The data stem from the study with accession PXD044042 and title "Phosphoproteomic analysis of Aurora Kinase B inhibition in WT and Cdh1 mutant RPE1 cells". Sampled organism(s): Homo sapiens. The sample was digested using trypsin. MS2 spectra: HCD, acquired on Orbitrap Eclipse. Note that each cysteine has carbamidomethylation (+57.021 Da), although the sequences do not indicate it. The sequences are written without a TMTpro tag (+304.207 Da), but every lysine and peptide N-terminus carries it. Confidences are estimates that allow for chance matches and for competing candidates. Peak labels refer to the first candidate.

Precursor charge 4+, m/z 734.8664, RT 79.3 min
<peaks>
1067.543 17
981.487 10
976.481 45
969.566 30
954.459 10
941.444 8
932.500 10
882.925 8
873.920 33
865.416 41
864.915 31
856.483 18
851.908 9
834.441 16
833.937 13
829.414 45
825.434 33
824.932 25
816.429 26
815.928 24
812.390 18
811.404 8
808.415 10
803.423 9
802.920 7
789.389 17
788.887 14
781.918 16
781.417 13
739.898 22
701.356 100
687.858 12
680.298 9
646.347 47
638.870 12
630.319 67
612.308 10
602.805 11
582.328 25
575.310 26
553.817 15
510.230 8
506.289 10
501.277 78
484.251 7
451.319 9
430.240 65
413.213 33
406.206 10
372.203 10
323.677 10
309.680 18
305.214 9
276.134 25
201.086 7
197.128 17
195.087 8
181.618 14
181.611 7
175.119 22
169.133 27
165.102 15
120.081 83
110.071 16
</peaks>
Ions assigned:
175.12  y_1
430.24  y_4
501.28  y_5
630.32  y_6
701.36  y_7
829.41  y_8
976.48  y_9
506.29  b_2
954.46  b_6
1067.54  b_7
602.81  b_8^2+
687.86  b_10^2+
788.89  b_12^2+
882.93  b_14^2+
413.21  y_4-17
484.25  y_5-17
612.31  y_6-18
811.40  y_8-18
812.39  y_8-17
406.21  y_8-18^2+
575.31  b_3-98
646.35  b_4-98
856.48  b_6-98
969.57  b_7-98
553.82  b_8-98^2+
582.33  b_9-98^2+
638.87  b_10-98^2+
739.90  b_12-98^2+
833.94  b_14-98^2+
873.92  b_14-18^2+
169.13  internal PV-28
195.09  internal HG
197.13  internal PV
201.09  internal AE
276.13  internal FQ
110.07  immonium H
120.08  immonium F
305.21  intact tag
789.39  b_12^2+ 13C
834.44  b_14-98^2+ 13C
Match: SNS[+79.9663]APLIHGLSDTSPVFQAEAPSAR
Posterior probability: 0.95
Mods: phosphorylation on S3
Molecular formula: C118[13C]7H200N33[15N]2O44P
Theoretical neutral mass: 2935.4402 Da
Error: -1.2 ppm
Intensity explained: 74%
Cleavages seen: 14 of 24
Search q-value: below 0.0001
Protein match: PPP2R1A-PPP2R2A-interacting phosphatase regulator 1 (PABIR1, Q96E09)
Taxon: Homo sapiens
Precursor neutral mass: 2935.436 Da
Residues the ladder does not order: S1-N2, S3-L6, G9-L10, S11-D12, T13-S14, P15-V16, P22-A24